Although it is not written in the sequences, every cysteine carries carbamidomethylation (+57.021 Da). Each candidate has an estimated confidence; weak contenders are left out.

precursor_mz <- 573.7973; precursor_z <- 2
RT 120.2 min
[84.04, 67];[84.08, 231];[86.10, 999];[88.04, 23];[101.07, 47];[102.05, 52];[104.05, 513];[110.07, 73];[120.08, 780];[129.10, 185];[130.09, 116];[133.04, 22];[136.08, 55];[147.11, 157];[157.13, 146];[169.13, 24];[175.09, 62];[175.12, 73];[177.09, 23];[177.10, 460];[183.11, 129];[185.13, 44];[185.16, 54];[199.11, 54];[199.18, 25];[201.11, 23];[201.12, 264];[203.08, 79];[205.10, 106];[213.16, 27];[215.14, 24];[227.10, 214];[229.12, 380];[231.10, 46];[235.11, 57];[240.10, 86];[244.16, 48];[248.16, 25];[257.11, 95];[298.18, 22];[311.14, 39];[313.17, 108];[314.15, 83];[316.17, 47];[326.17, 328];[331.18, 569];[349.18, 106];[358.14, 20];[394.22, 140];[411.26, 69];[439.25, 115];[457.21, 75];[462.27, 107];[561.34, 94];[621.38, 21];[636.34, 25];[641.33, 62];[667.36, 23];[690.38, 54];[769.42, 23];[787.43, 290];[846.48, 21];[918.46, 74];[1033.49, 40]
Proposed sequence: LDMPEVLW(+15.99)K
ID confidence: 90%
PTMs: oxidation on W8
Calculated mass: 1145.5791 Da
Share of listed intensity explained: 65%
Bond coverage: 8 of 8
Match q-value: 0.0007
Protein's organism: Mus musculus
Observed mass: 1145.580 Da
Stretches of unproven order: none
Assignments:
m/z 86.10: immonium L/I
m/z 331.18: y2-H2O
m/z 104.05: immonium M
m/z 229.12: b2
m/z 326.17: int. PEV
m/z 787.43: y6
m/z 201.12: a2
m/z 84.08: immonium K-NH3
m/z 227.10: int. PE
m/z 129.10: y1-H2O
m/z 147.11: y1
m/z 394.22: y6(2+)
m/z 130.09: y1-NH3
m/z 439.25: int. PEVL
m/z 462.27: y3
m/z 349.18: y2
m/z 561.34: y4
m/z 457.21: b4
m/z 918.46: y7
m/z 84.04: immonium E-H2O
m/z 641.33: int. PEVLW(+15.99)
m/z 185.16: int. VL-CO
m/z 690.38: y5
m/z 199.11: int. PE-CO
m/z 102.05: immonium E
m/z 316.17: int. LW(+15.99)
m/z 1033.49: y8
m/z 213.16: int. VL
m/z 769.42: y6-H2O
m/z 88.04: immonium D
m/z 358.14: int. MPE

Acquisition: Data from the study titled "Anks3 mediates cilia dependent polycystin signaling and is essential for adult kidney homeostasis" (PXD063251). The sample is from Mus musculus. Conditions of this sample: strain: Pkd1 flox/flox; Pax8rtTA; TetOCre; material: primary kidney cell culture; extract: anti-Anks3 immunoprecipitate, 75 kDa gel band. The enzyme used for digestion was trypsin. Spectra were acquired on Q Exactive Plus.